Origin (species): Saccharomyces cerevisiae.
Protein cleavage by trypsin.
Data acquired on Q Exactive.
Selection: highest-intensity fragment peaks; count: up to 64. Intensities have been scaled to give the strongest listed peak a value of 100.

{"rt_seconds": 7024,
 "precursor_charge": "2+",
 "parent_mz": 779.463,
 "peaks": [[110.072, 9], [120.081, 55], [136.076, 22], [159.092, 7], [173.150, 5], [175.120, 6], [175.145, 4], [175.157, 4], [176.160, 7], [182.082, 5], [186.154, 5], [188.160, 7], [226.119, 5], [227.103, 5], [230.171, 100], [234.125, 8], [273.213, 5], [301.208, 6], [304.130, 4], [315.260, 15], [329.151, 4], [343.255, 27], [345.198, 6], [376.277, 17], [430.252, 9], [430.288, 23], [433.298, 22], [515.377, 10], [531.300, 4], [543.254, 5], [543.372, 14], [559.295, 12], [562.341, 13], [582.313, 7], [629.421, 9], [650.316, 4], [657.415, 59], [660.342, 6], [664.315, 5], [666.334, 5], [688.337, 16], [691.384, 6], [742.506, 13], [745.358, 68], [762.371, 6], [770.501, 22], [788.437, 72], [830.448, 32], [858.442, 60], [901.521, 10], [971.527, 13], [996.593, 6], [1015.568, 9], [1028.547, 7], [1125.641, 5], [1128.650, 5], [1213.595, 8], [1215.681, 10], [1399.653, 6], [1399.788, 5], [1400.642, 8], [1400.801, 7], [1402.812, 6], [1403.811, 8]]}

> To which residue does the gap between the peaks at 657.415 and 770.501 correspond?
It works out to 113.086, which fits leucine or isoleucine (L/I) (residue mass 113.084).

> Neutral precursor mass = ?
M = (m/z − 1.00728) × 2 = 1556.911 Da.

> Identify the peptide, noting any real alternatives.
* [+229.1629]-LSLNLPEEGK[+229.1629] (confident)

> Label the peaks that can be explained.
376.277 = y1 +K[+229.1629]; 433.298 = y2 +G; 562.341 = y3 +E; 691.384 = y4 +E; 788.437 = y5 +P; 901.521 = y6 +L; 1015.568 = y7 +N; 1128.650 = y8 +L; 1215.681 = y9 +S; 343.255 = b1 +[+229.1629]-L; 430.288 = b2 +S; 543.372 = b3 +L; 657.415 = b4 +N; 770.501 = b5 +L; 996.593 = b7 +PE; 1125.641 = b8 +E; 315.260 = a1; 515.377 = a3; 629.421 = a4; 742.506 = a5; 230.171 = intact tag

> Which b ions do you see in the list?
b1, b2, b3, b4, b5, b7 and b8.

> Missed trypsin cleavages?
No missed cleavages.

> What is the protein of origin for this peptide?
3-isopropylmalate dehydrogenase (LEU2, P04173), residues 314 to 323.